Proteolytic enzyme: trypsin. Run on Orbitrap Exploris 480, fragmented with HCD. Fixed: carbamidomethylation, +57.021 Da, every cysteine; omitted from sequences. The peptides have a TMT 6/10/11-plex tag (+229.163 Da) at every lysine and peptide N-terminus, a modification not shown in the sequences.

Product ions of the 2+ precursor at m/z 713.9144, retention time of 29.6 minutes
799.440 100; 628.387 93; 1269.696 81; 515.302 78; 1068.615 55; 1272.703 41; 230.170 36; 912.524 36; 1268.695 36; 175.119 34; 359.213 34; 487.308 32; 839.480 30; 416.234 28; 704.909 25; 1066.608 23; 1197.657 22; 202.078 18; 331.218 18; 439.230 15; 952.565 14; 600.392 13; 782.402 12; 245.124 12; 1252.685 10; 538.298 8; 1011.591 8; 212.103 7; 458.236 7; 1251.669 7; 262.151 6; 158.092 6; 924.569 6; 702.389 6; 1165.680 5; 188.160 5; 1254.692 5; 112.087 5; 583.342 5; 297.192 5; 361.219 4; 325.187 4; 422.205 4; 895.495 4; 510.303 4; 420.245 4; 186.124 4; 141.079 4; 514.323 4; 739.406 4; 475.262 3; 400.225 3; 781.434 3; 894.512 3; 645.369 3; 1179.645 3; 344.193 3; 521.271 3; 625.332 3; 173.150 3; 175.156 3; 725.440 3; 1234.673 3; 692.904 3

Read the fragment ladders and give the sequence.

The precursor is at m/z 713.9144, its charge is 2+, and its neutral mass is 1425.814 Da.

From the C-terminus, the y series, with water plus one proton (19.018) as its origin:
y1 175.119: +156.101 = R
y2 262.151: +87.032 = S
y3 361.219: +99.068 = V
y4 475.262: +114.043 = N
y6 645.369: +170.107 = a gap that could be A + V, or G + L/I
y7 702.389: +57.020 = G
y8 799.440: +97.051 = P
y9 912.524: +113.084 = L/I
y10 1011.591: +99.067 = V
y11 1068.615: +57.024 = G
MH+ - last y ion: 358.21 = E with the terminal +229.16

Starting from a proton (1.007), the b series reads from the N-terminus:
b1 359.213: +358.206 = E with the terminal +229.16
b2 416.234: +57.021 = G
b3 515.302: +99.068 = V
b4 628.387: +113.085 = L/I
b5 725.440: +97.053 = P
b ion 839.480: +114.040 = tentatively N, or G + G
b ion 952.565: +113.085 = L/I
b ion 1066.608: +114.043 = N
b ion 1165.680: +99.072 = V
Delta mass, final b ion to full peptide (MH+ minus water): 243.13 = a gap that could be R + S

From b 839.480, y 645.369 and the neutral mass: 57.02 = G

The peptide in the match is EGVLPGGLNVSR, at 1425.814 Da by calculation. These steps cannot tell L from I.

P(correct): 0.99
Peak identities:
- y1, 175.119
- y2, 262.151
- y3, 361.219
- y4, 475.262
- y6, 645.369
- y7, 702.389
- y8, 799.440
- y8^2, 400.225
- y9, 912.524
- y10, 1011.591
- y11, 1068.615
- b1, 359.213
- b2, 416.234
- b3, 515.302
- b4, 628.387
- b5, 725.440
- b7, 839.480
- b8, 952.565
- b9, 1066.608
- b10, 1165.680
- y1-NH3, 158.092
- y2-NH3, 245.124
- y3-NH3, 344.193
- y4-NH3, 458.236
- y8-H2O, 781.434
- y9-H2O, 894.512
- y9-NH3, 895.495
- a1, 331.218
- a3, 487.308
- a4, 600.392
- a8, 924.569
- prec-H2O^2, 704.909
- PGG internal, 212.103
- LPGG internal, 325.187
- PGGLN internal, 439.230
- PGGLNV internal, 538.298
- imm. R-NH3, 112.087
- cleaved tag, 230.170